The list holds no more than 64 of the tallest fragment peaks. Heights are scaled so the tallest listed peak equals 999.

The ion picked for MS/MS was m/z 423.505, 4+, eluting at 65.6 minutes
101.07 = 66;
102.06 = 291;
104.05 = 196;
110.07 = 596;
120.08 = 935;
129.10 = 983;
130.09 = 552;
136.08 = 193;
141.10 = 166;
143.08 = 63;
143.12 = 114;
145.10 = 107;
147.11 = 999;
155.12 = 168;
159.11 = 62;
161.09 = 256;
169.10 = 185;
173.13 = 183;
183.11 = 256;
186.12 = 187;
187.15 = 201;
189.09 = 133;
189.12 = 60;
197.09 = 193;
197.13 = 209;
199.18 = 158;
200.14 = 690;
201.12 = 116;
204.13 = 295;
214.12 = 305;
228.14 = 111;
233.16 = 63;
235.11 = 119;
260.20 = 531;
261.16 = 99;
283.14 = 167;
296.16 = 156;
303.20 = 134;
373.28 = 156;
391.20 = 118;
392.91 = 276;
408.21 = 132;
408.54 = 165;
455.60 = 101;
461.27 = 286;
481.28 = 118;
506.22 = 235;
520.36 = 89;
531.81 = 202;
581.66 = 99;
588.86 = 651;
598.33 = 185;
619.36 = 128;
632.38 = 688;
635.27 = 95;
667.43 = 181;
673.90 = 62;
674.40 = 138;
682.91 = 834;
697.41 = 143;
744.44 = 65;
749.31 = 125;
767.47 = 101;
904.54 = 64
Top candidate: VNITSPVRLIHGTVGK
Reliability: confident
Molecular formula: C75H131N23O21; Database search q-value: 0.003; From protein: Hepatic and glial cell adhesion molecule (Hepacam, Q640R3); Organism: Mus musculus; Neutral mass: 1689.991 Da; Order taken from the database: V1-N2, P6-I10, G12-T13
Peak labels:
ion	m/z
y1	147.11
y2	204.13
y3	303.20
y5	461.27
y6	598.33
y11(2+)	588.86
y11(3+)	392.91
y12(2+)	632.38
y13(2+)	682.91
y13(3+)	455.60
b2	214.12
b14(2+)	744.44
y1-H2O	129.10
y1-NH3	130.09
y13-H2O(2+)	673.90
y13-NH3(2+)	674.40
b2-NH3	197.09
a2	186.12
internal TS-CO	161.09
internal TV-CO	173.13
internal TV-H2O	183.11
internal TS	189.09
internal PV	197.13
internal NI-CO	200.14
internal TV	201.12
internal NI	228.14
immonium H	110.07

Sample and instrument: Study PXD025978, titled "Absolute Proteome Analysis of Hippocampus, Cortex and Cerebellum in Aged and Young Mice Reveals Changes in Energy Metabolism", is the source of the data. This sample is of Mus musculus origin. Experimental condition: strain: C57BL/10J; extract: SDS lysate, MED FASP LysC and trypsin digest. Protein cleavage by trypsin. Instrument and fragmentation method: Q Exactive HF, HCD.